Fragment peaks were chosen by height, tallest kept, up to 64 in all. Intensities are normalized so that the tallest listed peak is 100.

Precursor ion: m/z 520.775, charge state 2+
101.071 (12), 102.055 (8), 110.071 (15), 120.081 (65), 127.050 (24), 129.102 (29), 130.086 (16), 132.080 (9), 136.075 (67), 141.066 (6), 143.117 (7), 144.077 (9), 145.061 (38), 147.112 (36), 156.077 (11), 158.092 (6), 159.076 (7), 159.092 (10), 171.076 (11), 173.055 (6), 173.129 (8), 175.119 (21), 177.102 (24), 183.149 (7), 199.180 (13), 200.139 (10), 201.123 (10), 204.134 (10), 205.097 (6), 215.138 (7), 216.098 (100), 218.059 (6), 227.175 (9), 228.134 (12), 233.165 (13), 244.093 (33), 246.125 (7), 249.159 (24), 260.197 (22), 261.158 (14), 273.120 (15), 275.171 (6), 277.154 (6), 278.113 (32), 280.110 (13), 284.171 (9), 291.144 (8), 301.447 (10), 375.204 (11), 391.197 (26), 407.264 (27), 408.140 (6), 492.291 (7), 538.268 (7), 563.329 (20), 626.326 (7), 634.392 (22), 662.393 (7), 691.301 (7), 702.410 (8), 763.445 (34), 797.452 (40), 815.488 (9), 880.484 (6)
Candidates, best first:
#1 (+57.02)-DAYNIFLK - 0.60
#2 D(+57.02)AYNIFLK - 0.25
Too few site-determining ions to place the modification firmly.
From protein: Leucine-rich PPR motif-containing protein, mitochondrial (LRPPRC, F6YN63) | Protein positions: 1035-1042 | Organism: Equus caballus
Peak labels, taking the likeliest candidate:
  216.098 a2
  136.075 imm Y
  120.081 imm F
  797.452 y6
  145.061 a1
  147.112 y1
  244.093 b2
  278.113 int YN
  129.102 y1-H2O
  407.264 y3
  391.197 int YNI
  634.392 y5
  260.197 y2
  130.086 y1-NH3
  261.158 int IF
  233.165 int IF-CO
  228.134 int NI
  375.204 int NIF
  200.139 int NI-CO
  538.268 int YNIF
  173.055 b1

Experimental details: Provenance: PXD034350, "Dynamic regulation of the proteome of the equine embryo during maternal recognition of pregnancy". The sample comes from Equus caballus. The sample was digested using trypsin. Precursors were fragmented using HCD; instrument: Q Exactive HF.